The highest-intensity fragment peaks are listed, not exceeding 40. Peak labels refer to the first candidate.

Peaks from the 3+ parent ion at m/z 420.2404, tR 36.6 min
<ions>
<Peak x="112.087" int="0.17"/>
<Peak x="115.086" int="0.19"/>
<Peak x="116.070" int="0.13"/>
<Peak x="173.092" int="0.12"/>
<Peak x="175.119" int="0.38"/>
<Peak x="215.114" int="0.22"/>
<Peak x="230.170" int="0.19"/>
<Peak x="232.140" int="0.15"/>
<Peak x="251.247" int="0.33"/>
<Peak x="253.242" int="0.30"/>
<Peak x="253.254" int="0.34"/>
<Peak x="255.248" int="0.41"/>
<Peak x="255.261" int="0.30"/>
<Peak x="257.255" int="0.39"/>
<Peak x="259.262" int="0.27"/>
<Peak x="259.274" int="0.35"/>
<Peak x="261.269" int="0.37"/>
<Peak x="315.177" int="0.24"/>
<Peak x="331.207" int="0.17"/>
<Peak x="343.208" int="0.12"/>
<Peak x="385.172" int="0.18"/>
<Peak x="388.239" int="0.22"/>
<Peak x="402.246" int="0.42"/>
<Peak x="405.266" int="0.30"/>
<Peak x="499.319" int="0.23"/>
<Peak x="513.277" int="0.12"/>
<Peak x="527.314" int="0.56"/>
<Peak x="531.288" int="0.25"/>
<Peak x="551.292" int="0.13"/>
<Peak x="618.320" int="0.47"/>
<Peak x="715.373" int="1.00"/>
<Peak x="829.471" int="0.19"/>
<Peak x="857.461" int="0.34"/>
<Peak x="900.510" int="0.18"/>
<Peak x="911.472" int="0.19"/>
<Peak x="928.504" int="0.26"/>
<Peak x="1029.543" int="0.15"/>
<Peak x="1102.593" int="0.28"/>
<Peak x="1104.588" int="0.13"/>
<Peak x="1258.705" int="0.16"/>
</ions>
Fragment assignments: y1 (175.119); y2 (232.140); y3 (331.207); y4 (402.246); y5 (531.288); y6 (618.320); y7 (715.373); b2 (388.239); b6 (857.461); b7 (928.504); y2-NH3 (215.114); y5-H2O (513.277); b3-NH3 (527.314); b7-NH3 (911.472); a6 (829.471); a7 (900.510); precursor (1258.705); int(PSEA) (385.172); immonium R-NH3 (112.087); intact tag (230.170)
Rank 1: (tmt)-TGRPSEAVGR
ID confidence: 99%
Other candidates: none in contention
Mods: a TMT 6/10/11-plex tag on the N-terminus
Formula: C49[13C]4H92N17[15N]O17
Calculated mass: 1257.6992 Da
Intensity explained: 53%
Backbone bonds with an ion: 8 of 9
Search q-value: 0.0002
Order not fixed by the main ion series: T1-G2

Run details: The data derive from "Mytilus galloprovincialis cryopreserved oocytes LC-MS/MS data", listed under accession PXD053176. Organism(s): Mytilus galloprovincialis. Proteolysis: trypsin. Note that the instrument was LTQ Orbitrap Elite.